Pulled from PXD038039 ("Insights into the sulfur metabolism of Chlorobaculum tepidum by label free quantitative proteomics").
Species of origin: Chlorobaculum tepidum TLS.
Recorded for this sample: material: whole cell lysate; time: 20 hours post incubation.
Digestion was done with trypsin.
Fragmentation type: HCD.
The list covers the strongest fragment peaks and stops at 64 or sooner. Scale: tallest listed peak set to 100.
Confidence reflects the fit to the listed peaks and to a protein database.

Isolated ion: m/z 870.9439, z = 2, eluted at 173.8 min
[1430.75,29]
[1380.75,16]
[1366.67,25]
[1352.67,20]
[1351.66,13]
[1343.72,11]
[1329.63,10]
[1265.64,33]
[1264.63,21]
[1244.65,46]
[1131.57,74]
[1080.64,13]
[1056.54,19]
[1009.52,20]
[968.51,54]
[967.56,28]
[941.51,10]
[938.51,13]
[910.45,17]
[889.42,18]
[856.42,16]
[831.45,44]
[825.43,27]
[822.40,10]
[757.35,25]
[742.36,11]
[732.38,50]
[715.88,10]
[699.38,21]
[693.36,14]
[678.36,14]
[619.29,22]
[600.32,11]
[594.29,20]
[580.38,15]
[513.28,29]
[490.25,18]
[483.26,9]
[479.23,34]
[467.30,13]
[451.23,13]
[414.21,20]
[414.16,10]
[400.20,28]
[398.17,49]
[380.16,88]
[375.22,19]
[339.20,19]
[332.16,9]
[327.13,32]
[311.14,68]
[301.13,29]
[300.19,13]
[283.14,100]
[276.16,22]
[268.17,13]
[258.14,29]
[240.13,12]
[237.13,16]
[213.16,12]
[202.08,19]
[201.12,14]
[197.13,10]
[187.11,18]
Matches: {"FYSVIYHVLEDVEK": "99%"}
Elemental formula: C83H121N17O24
Calculated monoisotopic mass: 1739.8770 Da
Precursor mass error: -2.2 ppm
Bonds covered: 11 of 13
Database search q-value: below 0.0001
Measured neutral mass: 1739.873 Da
Order taken from the database: F1-Y2, E13-K14
Labelled peaks:
276.16: y2
375.22: y3
490.25: y4
619.29: y5
732.38: y6
831.45: y7
968.51: y8
1131.57: y9
1244.65: y10
1343.72: y11
1430.75: y12
715.88: y12^2+
311.14: b2
398.17: b3
910.45: b7
1009.52: b8
1366.67: b11
258.14: y2-H2O
380.16: b3-H2O
479.23: b4-H2O
283.14: a2
187.11: internal-SV
213.16: internal-VI
237.13: internal-HV
300.19: internal-SVI
301.13: internal-YH
400.20: internal-YHV
414.21: internal-IYH
513.28: internal-VIYH
Probably co-isolated: SNVSLKPVAAIISPNDIFFSM[+15.9949]VSR, 3+, precursor 870.13. Ions: b2 202.08, y6 742.36, y7 889.42, b10 967.56, b11 1080.64